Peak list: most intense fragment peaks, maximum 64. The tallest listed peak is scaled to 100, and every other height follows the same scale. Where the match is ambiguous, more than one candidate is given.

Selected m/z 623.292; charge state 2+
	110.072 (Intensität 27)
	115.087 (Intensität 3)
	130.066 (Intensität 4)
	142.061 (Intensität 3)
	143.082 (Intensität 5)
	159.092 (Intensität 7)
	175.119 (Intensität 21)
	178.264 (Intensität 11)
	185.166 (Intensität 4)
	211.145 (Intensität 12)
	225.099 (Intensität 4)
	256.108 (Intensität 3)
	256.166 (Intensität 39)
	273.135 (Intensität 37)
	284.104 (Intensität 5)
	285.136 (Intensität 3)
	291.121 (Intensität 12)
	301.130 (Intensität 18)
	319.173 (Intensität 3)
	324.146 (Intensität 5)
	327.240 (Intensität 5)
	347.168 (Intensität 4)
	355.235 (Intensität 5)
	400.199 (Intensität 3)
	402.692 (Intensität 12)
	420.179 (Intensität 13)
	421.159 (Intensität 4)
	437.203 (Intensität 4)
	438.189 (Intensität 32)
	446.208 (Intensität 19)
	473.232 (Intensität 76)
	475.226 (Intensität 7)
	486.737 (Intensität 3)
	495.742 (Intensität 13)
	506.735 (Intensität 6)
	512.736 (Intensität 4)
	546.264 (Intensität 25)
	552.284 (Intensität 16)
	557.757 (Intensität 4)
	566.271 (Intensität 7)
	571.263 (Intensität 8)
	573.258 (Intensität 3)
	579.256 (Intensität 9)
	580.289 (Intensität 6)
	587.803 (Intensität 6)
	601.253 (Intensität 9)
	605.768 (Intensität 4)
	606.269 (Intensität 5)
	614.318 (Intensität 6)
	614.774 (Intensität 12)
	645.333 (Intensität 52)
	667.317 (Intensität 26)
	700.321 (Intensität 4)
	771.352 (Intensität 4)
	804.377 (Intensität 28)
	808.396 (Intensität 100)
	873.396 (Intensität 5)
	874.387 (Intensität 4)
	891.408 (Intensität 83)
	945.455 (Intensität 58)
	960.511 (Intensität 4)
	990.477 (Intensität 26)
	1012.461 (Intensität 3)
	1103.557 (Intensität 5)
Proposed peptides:
  NWHYVAQGDR (very strong)
Mods: none
Molecular formula: C55H76N18O16
Intensity explained: 56%
Protein match: Transport secretion system IV, VirB9 protein (virB9a, Q2K2D9)
Position in protein: 186-195
Organism: Rhizobium etli
Residues whose order the peaks leave open: G8-D9
Peak assignments: 808.396 y7, 473.232 y8^2+, 945.455 y8, 645.333 y6, 273.135 a2, 438.189 b3, 110.072 imm(H), 546.264 y5, 175.119 y1, 301.130 b2, 420.179 b3-H2O, 614.774 prec-NH3^2+, 601.253 b4, 159.092 imm(W), 475.226 y4, 566.271 y9^2+, 284.104 b2-NH3, 324.146 internal WH, 557.757 y9-NH3^2+, 421.159 b3-NH3, 347.168 y3, 700.321 b5, 771.352 b6, 573.258 a4, 400.199 internal HYV
Probably mixed in: AALVSHSNFGSR [z=2] - 143.082 b2, 256.166 b3, 319.173 y3, 355.235 b4, 580.289 y5, 667.317 y6, 804.377 y7, 891.408 y8, 990.477 y9, 1103.557 y10

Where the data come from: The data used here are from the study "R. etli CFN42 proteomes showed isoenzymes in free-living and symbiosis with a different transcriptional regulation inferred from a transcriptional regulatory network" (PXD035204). This sample is of Rhizobium etli CFN 42 origin. Conditions of this sample: strain: CFN42; material: free-living cells; setting: free-living culture; time: 6 h growth; medium: minimal medium with ammonium chloride and succinate. The proteins were cleaved with trypsin. These are HCD spectra acquired on LTQ.